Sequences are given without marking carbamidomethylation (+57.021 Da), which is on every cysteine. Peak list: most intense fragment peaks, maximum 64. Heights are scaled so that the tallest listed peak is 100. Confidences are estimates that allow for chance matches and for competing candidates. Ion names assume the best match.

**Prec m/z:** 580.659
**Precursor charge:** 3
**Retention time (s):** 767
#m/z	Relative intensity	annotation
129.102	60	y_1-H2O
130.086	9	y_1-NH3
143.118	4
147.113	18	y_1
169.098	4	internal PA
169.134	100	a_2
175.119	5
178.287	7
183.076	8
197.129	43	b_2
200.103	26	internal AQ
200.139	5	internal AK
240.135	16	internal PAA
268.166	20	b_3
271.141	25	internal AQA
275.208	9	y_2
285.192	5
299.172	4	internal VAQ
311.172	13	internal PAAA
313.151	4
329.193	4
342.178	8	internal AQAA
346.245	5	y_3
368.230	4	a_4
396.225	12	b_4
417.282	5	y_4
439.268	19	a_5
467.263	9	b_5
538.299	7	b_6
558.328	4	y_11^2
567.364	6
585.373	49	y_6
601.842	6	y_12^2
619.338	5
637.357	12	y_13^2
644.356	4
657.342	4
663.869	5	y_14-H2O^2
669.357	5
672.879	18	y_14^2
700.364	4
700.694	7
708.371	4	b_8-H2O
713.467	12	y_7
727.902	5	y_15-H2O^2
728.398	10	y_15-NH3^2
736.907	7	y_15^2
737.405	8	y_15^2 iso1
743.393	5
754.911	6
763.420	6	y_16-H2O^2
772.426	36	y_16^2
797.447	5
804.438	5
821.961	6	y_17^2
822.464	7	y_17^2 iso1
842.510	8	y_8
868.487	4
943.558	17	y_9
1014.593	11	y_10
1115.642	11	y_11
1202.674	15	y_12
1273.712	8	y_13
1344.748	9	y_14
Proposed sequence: PVAQAASTATEKPAAAKK
Confidence in the match: 99%
Modifications: none
Bond coverage: 16 of 17
Protein match: Histone H1.1 (H1-1, P43275)
Precursor neutral mass: 1738.955 Da
Specificity: one end was not made by the enzyme
Order taken from the database: P13-A14

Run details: Sample species: Mus musculus. The sample: material: chromatoid body from testis; genotype: Smg6 germ-cell conditional knockout (Ngn3-Cre); extract: DDX4 immunoprecipitation (chromatoid body isolation). Digestion of the proteins employed trypsin. Measured on LTQ Orbitrap Elite (HCD).